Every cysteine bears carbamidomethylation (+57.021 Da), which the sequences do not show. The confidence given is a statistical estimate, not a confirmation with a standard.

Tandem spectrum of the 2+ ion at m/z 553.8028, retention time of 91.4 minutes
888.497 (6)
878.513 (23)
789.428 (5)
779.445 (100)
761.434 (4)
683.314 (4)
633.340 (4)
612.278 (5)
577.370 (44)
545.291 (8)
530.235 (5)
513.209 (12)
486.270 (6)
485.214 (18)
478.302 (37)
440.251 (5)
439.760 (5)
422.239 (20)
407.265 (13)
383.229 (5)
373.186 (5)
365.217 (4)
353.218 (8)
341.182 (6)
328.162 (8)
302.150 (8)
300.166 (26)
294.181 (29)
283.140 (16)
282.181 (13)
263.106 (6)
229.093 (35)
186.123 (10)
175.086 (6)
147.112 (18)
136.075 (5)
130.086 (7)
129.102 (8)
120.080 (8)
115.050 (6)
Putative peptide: GGNVW[+15.9949]VALFK
Estimated probability: 0.90
Alternative assignments: -
PTMs: oxidation on W5; Chemical formula: C53H79N13O13; Protein match: Collagen alpha-1(VIII) chain (COL8A1, P27658); Location: 671-680; Species: Homo sapiens; Neutral mass: 1105.591 Da; Stretches of unproven order: none
Annotation:
y1	147.112
y2	294.181
y3	407.265
y4	478.302
y5	577.370
y6	779.445
y7	878.513
y7²⁺	439.760
b2	115.050
b3	229.093
b4	328.162
b5	530.235
y1-H2O	129.102
y1-NH3	130.086
b5-NH3	513.209
b6-NH3	612.278
b7-NH3	683.314
a4	300.166
precursor-NH3²⁺	545.291
int. VW[+15.9949]	302.150
int. W[+15.9949]VA	373.186
int. W[+15.9949]VAL	486.270
imm. F	120.080

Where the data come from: Origin (species): Homo sapiens. Peptides were produced with trypsin as the protease. Instrument: Orbitrap Fusion Lumos (fragmentation by HCD).